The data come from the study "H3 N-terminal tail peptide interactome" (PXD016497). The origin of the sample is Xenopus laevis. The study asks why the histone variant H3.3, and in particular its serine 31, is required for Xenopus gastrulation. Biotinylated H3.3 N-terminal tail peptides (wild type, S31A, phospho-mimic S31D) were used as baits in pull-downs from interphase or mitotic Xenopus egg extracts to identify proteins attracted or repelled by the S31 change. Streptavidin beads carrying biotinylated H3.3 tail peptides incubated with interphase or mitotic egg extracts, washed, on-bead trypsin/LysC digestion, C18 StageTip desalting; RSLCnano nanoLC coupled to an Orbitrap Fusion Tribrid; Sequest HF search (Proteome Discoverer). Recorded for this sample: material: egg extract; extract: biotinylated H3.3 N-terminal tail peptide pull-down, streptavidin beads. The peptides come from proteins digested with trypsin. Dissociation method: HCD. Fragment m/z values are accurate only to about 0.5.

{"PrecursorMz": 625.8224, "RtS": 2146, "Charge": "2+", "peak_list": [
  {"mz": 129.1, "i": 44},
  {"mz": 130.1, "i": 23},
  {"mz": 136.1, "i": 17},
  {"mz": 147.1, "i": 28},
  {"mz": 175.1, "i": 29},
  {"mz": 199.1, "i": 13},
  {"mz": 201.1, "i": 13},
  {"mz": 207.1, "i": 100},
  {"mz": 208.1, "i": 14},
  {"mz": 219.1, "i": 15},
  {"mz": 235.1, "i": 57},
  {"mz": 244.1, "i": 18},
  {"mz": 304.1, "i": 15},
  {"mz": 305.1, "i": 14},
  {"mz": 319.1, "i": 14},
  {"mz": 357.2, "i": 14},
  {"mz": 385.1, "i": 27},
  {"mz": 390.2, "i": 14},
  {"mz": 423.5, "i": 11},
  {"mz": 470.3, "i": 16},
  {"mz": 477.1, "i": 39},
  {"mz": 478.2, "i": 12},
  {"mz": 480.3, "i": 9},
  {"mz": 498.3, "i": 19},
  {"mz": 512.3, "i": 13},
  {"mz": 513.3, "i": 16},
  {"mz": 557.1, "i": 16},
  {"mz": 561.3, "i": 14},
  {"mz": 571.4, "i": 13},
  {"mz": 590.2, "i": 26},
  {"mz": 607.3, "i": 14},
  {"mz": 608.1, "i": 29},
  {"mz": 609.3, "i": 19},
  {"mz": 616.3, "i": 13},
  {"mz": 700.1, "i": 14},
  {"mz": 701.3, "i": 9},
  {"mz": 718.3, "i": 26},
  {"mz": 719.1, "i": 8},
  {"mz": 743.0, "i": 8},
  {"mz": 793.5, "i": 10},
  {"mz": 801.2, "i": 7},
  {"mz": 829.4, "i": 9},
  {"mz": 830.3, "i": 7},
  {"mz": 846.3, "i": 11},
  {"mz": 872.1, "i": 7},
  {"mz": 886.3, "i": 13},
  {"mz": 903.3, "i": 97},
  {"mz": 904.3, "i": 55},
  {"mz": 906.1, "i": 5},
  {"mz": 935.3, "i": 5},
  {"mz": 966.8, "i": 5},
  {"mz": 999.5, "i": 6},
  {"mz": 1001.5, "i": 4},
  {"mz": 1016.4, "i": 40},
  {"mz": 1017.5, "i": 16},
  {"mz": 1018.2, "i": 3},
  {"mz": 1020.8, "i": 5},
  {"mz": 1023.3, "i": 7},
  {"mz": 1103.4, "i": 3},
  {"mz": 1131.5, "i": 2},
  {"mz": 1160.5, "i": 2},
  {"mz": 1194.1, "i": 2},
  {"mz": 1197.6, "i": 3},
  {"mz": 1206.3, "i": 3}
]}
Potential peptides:
1) SFIGQQLSAGDK (0.99)
Modifications: none
Error: -0.0 ppm
Bonds covered: 9 of 11
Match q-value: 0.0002
Neutral mass: 1249.630 Da
Annotated peaks:
147.1 y(1)+
319.1 y(3)+
390.2 y(4)+
477.1 y(5)+
590.2 y(6)+
718.3 y(7)+
846.3 y(8)+
903.3 y(9)+
1016.4 y(10)+
235.1 b(2)+
129.1 y(1)-H2O+
244.1 y(2)-H2O+
829.4 y(8)-NH3+
886.3 y(9)-NH3+
999.5 y(10)-NH3+
207.1 a(2)+
478.2 y(5)+ M+1
719.1 y(7)+ M+1
904.3 y(9)+ M+1
1017.5 y(10)+ M+1